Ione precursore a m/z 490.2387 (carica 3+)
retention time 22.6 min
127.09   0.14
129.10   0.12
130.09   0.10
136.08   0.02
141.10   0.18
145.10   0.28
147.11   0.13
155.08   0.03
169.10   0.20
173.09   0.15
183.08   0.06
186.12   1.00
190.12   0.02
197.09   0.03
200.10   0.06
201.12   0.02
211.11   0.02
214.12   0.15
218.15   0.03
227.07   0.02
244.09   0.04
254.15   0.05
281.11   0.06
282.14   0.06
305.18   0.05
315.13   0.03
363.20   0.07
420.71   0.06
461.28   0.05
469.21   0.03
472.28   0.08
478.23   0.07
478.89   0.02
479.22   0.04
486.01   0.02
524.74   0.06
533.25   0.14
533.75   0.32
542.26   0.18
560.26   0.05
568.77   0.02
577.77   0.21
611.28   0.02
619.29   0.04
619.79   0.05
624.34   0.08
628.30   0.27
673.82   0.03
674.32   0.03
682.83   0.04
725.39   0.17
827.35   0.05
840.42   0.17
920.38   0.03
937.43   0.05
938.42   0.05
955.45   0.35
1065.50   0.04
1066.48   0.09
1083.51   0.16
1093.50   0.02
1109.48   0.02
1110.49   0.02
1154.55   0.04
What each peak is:
mz,ion
147.11,y1 +K
218.15,y2 +A
305.18,y3 +S
461.28,y4 +R
624.34,y5 +Y
725.39,y6 +T
363.20,y6 2+
840.42,y7 +D
420.71,y7 2+
955.45,y8 +D
478.23,y8 2+
1083.51,y9 +Q
542.26,y9 2+
1154.55,y10 +A
577.77,y10 2+
628.30,y11 2+ +T
214.12,b2 +NV
129.10,y1-H2O
130.09,y1-NH3
201.12,y2-NH3
937.43,y8-H2O
938.42,y8-NH3
1065.50,y9-H2O
1066.48,y9-NH3
533.25,y9-H2O 2+
533.75,y9-NH3 2+
568.77,y10-H2O 2+
619.29,y11-H2O 2+
619.79,y11-NH3 2+
197.09,b2-NH3
611.28,b6-H2O
827.35,b8-H2O
186.12,a2
145.10,internal TA-CO
155.08,internal TA-H2O
173.09,internal TA
200.10,internal AQ
244.09,internal QD
315.13,internal AQD
136.08,Y immonium
Proposed sequence: NVTAQDDTYRSAK
Estimated confidence: secure, 99%
Intensity explained: 79%
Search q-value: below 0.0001
Protein's organism: Trichoplusia ni
Observed mass: 1467.694 Da
Stretches of unproven order: N1-V2

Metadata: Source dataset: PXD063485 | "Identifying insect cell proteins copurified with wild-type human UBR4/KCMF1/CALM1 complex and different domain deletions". The sample was taken from Trichoplusia ni. Sample details: strain: High Five cells; material: purified recombinant human UBR4/KCMF1/CALM1 complex with copurified insect proteins; extract: HisTrap affinity and size-exclusion purification. For digestion, trypsin was used. For these measurements the instrument was Orbitrap Exploris 480 and fragmentation was done by HCD.